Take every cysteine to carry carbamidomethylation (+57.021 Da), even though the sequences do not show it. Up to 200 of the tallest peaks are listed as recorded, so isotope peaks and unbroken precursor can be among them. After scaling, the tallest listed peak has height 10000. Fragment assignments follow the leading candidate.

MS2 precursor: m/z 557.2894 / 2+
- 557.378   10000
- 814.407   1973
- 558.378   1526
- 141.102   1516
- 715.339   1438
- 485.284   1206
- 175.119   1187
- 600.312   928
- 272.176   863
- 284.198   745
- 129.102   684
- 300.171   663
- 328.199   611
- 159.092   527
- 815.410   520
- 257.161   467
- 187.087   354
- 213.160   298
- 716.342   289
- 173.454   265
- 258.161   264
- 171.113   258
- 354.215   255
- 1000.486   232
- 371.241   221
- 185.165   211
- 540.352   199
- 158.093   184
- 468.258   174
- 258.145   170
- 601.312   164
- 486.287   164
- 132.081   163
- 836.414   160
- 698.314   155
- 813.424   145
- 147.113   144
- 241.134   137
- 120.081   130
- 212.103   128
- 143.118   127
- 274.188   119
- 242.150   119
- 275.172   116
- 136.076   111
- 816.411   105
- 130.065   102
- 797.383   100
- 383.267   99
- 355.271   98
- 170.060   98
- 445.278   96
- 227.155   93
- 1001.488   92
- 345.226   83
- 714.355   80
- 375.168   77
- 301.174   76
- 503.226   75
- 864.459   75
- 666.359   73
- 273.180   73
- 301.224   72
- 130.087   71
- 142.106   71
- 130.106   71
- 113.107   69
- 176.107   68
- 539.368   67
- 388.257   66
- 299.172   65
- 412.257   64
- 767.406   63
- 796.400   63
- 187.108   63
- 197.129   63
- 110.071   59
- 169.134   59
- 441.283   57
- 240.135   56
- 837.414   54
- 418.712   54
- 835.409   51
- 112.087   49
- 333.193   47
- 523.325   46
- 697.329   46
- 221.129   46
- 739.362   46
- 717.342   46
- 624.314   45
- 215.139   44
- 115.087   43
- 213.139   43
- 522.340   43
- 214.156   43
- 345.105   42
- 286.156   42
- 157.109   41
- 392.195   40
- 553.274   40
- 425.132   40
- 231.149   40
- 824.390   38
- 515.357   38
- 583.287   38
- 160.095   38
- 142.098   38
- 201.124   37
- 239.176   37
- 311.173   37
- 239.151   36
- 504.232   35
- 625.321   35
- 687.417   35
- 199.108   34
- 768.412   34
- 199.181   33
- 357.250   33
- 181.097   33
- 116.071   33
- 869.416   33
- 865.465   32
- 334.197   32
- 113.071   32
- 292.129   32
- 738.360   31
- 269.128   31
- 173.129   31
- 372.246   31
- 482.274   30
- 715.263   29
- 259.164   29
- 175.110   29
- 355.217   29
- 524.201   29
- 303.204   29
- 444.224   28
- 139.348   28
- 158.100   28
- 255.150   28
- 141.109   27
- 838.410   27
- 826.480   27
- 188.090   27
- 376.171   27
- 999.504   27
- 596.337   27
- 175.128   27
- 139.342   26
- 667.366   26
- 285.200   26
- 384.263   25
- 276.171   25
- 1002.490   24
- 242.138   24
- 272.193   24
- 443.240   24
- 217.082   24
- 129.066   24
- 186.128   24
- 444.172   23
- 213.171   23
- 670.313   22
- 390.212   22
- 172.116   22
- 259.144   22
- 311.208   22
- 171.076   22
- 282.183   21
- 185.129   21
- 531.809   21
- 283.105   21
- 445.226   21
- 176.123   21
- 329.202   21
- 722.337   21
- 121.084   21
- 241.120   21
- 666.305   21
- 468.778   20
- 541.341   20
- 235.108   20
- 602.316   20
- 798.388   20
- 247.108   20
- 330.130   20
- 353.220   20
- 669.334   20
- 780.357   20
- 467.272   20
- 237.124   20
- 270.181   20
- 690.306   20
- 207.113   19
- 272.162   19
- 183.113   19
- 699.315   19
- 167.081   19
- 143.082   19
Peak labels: 175.119 -> y1 +R, 274.188 -> y2 +V, 371.241 -> y3 +P, 485.284 -> y4 +N, 600.312 -> y5 +D, 715.339 -> y6 +N[Deamidated], 814.407 -> y7 +V, 1000.486 -> y8 +W, 300.171 -> b2 +IW, 157.109 -> y1-18, 158.093 -> y1-17, 257.161 -> y2-17, 354.215 -> y3-17, 467.272 -> y4-18, 468.258 -> y4-17, 583.287 -> y5-17, 697.329 -> y6-18, 698.314 -> y6-17, 796.400 -> y7-18, 797.383 -> y7-17, 272.176 -> a2, 169.134 -> PV-28 internal, 197.129 -> PV internal, 212.103 -> NP internal, 258.161 -> WV-28 internal, 286.156 -> WV internal, 311.173 -> NPV internal, 330.130 -> VN[Deamidated]D internal, 345.105 -> N[Deamidated]DN internal, 444.172 -> VN[Deamidated]DN internal, 112.087 -> Imm-R-17, 159.092 -> Imm-W, 160.095 -> Imm-W 13C, 176.123 -> y1 13C, 259.164 -> WV-28 internal 13C, 273.180 -> a2 13C, 301.174 -> b2 13C, 355.217 -> y3-17 13C, 372.246 -> y3 13C, 486.287 -> y4 13C, 601.312 -> y5 13C, 602.316 -> y5 13C2, 699.315 -> y6-17 13C, 716.342 -> y6 13C, 717.342 -> y6 13C2, 798.388 -> y7-17 13C, 815.410 -> y7 13C, 816.411 -> y7 13C2, 1001.488 -> y8 13C, 1002.490 -> y8 13C2
Proposed sequence: IWVN[Deamidated]DNPVR, 0.99
Elemental formula: C50H76N14O15
Backbone bonds with an ion: 8 of 8
From protein: ABC transporter, substrate-binding protein, family 5 (oppA3, D5RBV3)
Protein's organism: Fusobacterium nucleatum
Order not fixed by the main ion series: none

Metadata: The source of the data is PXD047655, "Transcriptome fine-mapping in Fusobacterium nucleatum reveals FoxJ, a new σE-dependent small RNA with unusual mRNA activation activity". The sample analysed here came from Fusobacterium nucleatum subsp. nucleatum ATCC 23726. The sample was digested using trypsin. Instrument: Orbitrap Fusion; fragmentation: HCD.